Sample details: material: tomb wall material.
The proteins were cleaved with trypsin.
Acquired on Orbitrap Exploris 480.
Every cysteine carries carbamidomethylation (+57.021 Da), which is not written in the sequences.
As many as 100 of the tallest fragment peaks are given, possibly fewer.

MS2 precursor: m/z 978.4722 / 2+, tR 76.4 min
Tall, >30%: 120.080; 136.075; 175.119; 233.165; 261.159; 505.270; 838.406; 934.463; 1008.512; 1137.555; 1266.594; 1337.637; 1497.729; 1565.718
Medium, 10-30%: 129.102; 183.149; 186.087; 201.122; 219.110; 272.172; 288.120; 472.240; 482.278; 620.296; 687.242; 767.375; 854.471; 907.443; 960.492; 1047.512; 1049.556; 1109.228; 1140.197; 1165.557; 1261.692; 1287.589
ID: AFTADLAEEGLAFDGSSVR
P(correct): 0.99
Modifications: none
Formula: C85H130N22O31
Calculated mass: 1954.9272 Da
Error: +1.3 ppm
Bonds covered: 11 of 18
Precursor neutral mass: 1954.930 Da
Labelled peaks: y1 (175.12) | y5 (505.27) | y6 (620.30) | y7 (767.38) | y8 (838.41) | y10 (1008.51) | y11 (1137.56) | y12 (1266.59) | y13 (1337.64) | y15 (1565.72) | b2 (219.11) | y9-NH3 (934.46) | TAD internal (288.12) | immonium F (120.08)